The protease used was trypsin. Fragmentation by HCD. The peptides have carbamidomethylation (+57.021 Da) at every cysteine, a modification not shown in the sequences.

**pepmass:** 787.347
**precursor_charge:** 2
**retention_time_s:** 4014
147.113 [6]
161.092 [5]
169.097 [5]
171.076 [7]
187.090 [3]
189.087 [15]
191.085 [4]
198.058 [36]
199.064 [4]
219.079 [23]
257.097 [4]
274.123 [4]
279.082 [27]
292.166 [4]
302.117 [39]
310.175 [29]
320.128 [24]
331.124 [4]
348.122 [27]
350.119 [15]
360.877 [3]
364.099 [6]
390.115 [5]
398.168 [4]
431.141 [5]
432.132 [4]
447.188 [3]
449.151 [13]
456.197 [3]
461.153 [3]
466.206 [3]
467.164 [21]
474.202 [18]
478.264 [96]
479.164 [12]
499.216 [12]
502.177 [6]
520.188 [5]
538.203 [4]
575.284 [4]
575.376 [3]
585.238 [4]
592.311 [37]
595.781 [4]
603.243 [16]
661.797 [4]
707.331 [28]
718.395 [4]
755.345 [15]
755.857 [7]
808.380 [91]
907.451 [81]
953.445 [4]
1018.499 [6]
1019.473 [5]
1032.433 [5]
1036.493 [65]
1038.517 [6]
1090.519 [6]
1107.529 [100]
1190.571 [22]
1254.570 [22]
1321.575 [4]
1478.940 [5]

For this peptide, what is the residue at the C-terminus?
Lysine, i.e. K.

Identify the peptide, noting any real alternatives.
- STMM(+15.99)AEVTDNPAYK (confidence 99%)

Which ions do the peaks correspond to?
y1 = 147.113 | a2 = 161.092 | int(PA) = 169.097 | b2-H2O = 171.076 | b2 = 189.087 | int(M(+15.99)A-CO) = 191.085 | int(M(+15.99)A) = 219.079 | int(MM(+15.99)) = 279.082 | y2-H2O = 292.166 | b3-H2O = 302.117 | y2 = 310.175 | b3 = 320.128 | int(TDN) = 331.124 | int(M(+15.99)AE) = 348.122 | int(MM(+15.99)A) = 350.119 | int(DNPA) = 398.168 | int(M(+15.99)AEV) = 447.188 | b4-H2O = 449.151 | b4 = 467.164 | b5-CH4SO = 474.202 | y4 = 478.264 | int(MM(+15.99)AE) = 479.164 | b5-H2O = 520.188 | b5 = 538.203 | y5-NH3 = 575.284 | y5 = 592.311 | b6-CH4SO = 603.243 | y6 = 707.331 | precursor-CH4SO++ = 755.345 | y7 = 808.380 | y8 = 907.451 | y9-NH3 = 1019.473 | b10-CH4SO = 1032.433 | y9 = 1036.493 | y10-NH3 = 1090.519 | y10 = 1107.529 | y11-CH4SO = 1190.571 | y11 = 1254.570

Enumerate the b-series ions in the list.
b2, b3, b4 and b5.

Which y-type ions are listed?
y1, y2, y4, y5, y6, y7, y8, y9, y10 and y11.